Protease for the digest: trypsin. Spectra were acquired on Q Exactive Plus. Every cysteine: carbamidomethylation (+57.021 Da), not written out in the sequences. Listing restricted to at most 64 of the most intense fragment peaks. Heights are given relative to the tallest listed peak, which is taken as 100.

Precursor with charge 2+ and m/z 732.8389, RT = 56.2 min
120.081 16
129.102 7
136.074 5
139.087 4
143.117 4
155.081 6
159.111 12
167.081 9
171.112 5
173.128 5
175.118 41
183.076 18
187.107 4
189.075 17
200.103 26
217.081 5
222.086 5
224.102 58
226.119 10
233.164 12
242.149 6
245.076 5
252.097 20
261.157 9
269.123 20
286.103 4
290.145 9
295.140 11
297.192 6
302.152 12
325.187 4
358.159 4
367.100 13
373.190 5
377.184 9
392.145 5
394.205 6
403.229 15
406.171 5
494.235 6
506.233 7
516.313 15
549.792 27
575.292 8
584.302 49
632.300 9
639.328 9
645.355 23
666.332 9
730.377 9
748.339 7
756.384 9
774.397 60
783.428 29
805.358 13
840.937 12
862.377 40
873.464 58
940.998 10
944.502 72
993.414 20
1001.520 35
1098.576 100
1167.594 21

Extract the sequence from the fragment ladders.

The precursor m/z of 732.8389 at charge 2+ translates to a neutral mass of 1463.663 Da.

y series from the C-terminal end, starting value H2O + H+ (19.018):
y1 175.118: +156.100 = R
y2 290.145: +115.027 = D
y3 403.229: +113.084 = L/I
y4 516.313: +113.084 = L/I
y5 645.355: +129.042 = E
y6 774.397: +129.042 = E
y7 873.464: +99.067 = V
y8 944.502: +71.038 = A
y9 1001.520: +57.018 = G
y10 1098.576: +97.056 = P
Last y -> MH+ (whole peptide): 366.09 = a gap of unknown composition

b series | from N-terminus | start H+ (1.007):
b2 200.103: +199.096 = possibly A + Q (order not shown)
b3 367.100: +166.997 = S(+79.97)

So far the sequence reads {199.096}S(+79.97)PGAVEELLDR, with masses in place of the unread parts. Mass does not tell L from I, so L stands for either.

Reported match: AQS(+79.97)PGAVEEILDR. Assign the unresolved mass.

The gap of 199.096 is AQ, calculated 199.096.
Total: 1463.666 Da calculated, 1463.663 Da from the precursor.

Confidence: 0.99
Interpreted peaks: 143.117: int AV-CO, 155.081: int PG, 171.112: int AV, 175.118: y1, 183.076: b2-NH3, 200.103: b2, 226.119: int PGA, 269.123: b3-H3PO4, 290.145: y2, 325.187: int PGAV, 358.159: int VEE, 367.100: b3, 403.229: y3, 494.235: b6-H3PO4, 516.313: y4, 549.792: y10++, 584.302: y11-H3PO4++, 645.355: y5, 756.384: y6-H2O, 774.397: y6, 873.464: y7, 944.502: y8, 1001.520: y9, 1098.576: y10, 1167.594: y11-H3PO4